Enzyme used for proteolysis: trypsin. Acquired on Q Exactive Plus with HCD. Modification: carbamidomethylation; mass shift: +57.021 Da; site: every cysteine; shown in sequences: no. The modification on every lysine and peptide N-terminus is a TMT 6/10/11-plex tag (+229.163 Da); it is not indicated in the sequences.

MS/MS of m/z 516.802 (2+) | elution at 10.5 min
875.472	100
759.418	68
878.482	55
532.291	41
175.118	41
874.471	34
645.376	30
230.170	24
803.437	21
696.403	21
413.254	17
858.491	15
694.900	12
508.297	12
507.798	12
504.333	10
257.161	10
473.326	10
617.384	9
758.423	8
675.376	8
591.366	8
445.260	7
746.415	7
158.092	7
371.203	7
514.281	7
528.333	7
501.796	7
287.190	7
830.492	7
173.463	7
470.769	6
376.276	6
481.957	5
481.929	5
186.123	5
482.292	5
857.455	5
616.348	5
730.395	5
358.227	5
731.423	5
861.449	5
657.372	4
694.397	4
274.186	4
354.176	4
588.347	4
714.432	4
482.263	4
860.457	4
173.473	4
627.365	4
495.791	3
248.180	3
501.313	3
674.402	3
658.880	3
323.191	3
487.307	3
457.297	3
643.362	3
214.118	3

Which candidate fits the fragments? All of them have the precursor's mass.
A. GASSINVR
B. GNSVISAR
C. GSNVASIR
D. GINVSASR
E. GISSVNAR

GASSINVR, option A. The b and y ion matches total 13 for A, 4 for B, 4 for C, 4 for D and 5 for E.

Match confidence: 99%
Assigned peaks: 175.118 y1; 274.186 y2; 501.313 y4; 588.347 y5; 675.376 y6; 746.415 y7; 287.190 b1; 358.227 b2; 445.260 b3; 532.291 b4; 645.376 b5; 759.418 b6; 858.491 b7; 158.092 y1-NH3; 257.161 y2-NH3; 371.203 y3-NH3; 657.372 y6-H2O; 514.281 b4-H2O; 627.365 b5-H2O; 617.384 a5; 731.423 a6; 830.492 a7; 507.798 p-H2O(2+); 230.170 intact tag; 508.297 p-H2O(2+) isotope